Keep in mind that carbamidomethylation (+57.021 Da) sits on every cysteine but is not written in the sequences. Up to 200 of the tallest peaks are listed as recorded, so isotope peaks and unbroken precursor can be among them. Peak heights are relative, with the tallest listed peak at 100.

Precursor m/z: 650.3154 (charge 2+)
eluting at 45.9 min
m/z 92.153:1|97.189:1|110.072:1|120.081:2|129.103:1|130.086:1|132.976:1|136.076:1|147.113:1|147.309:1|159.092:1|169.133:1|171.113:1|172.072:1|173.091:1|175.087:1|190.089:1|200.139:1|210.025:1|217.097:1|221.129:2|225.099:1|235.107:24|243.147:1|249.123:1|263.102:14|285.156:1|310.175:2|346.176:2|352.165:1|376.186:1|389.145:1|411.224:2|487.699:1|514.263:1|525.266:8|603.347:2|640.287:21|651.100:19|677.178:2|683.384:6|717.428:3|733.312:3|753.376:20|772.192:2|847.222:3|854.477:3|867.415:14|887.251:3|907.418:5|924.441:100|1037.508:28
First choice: DFLGNIDNTYK - very high
Modifications: none
Molecular formula: C58H86N14O20
Matched intensity: 71%
Bond coverage: 9 of 10
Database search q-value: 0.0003
Precursor neutral mass: 1298.616 Da
Order taken from the database: D1-F2
Fragment annotation: y1 = 147.11 | y2 = 310.18 | y3 = 411.22 | y4 = 525.27 | y5 = 640.29 | y6 = 753.38 | y7 = 867.42 | y8 = 924.44 | b2 = 263.10 | b3 = 376.19 | y1-H2O = 129.10 | y1-NH3 = 130.09 | y8-NH3 = 907.42 | a2 = 235.11 | internal LG = 171.11 | internal GN = 172.07 | internal LGN = 285.16 | Imm-F = 120.08 | Imm-Y = 136.08

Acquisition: For digestion, trypsin was used. The mass spectrometer used for acquisition was Q Exactive.